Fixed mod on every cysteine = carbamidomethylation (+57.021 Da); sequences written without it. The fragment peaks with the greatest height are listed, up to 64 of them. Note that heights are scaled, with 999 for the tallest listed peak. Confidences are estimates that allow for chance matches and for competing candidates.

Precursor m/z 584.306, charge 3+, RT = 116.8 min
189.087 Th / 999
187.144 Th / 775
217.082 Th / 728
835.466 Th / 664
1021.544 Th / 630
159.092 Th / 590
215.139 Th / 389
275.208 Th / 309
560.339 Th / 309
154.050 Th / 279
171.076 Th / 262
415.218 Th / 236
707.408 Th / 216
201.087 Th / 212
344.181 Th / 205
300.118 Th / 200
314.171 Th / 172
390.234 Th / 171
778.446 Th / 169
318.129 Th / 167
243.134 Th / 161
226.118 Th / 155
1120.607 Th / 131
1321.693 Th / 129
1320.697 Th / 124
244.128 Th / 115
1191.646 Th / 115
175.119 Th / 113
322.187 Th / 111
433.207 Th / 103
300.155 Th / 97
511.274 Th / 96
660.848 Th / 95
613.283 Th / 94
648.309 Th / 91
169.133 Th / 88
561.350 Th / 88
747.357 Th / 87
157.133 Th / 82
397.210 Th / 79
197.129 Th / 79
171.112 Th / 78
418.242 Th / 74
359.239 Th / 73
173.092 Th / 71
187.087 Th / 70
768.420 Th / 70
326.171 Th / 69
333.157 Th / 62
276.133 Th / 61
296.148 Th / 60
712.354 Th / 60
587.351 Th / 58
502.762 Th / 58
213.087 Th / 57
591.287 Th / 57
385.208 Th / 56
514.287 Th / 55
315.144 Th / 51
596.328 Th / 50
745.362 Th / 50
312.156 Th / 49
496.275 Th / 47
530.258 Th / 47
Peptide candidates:
  SETIEAVWGAFGIDKK (confidence 99%)
Mods: none
Matched intensity: 80%
Cleavages seen: 12 of 15
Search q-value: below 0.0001
Source protein: Glycine dehydrogenase (decarboxylating) (gcvP, Q5LLG8)
Residues: 431-446
Organism: Ruegeria pomeroyi
Peak annotations: 159.092 W immonium, 171.112 internal AV, 173.092 internal EA-CO, 187.144 internal TI-CO, 189.087 a2+, 197.129 internal TI-H2O, 201.087 internal EA, 215.139 internal TI, 217.082 b2+, 243.134 internal IE, 244.128 internal DK, 275.208 y2+, 276.133 internal GAF, 300.118 b3-H2O+, 300.155 internal EAV, 314.171 internal IEA, 315.144 internal WGA, 318.129 b3+, 326.171 internal ETI-H2O, 333.157 internal GAFG, 344.181 internal ETI, 390.234 y3+, 415.218 internal TIEA, 433.207 internal FGID, 502.762 y9-NH3++, 511.274 y9++, 560.339 y5+, 596.328 y11++, 613.283 b6-H2O+, 660.848 y12++, 707.408 y6+, 712.354 b7-H2O+, 778.446 y7+, 835.466 y8+, 1021.544 y9+, 1120.607 y10+, 1191.646 y11+, 1320.697 y12+, 1321.693 y12+ isotope

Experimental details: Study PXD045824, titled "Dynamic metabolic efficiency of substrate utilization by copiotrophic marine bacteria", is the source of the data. Species listed for the study: Alteromonas macleodii and Ruegeria pomeroyi DSS-3. The sample: strain: DSS-3; material: cells; medium: acetate. Cleaved with trypsin. The data come from Orbitrap Fusion.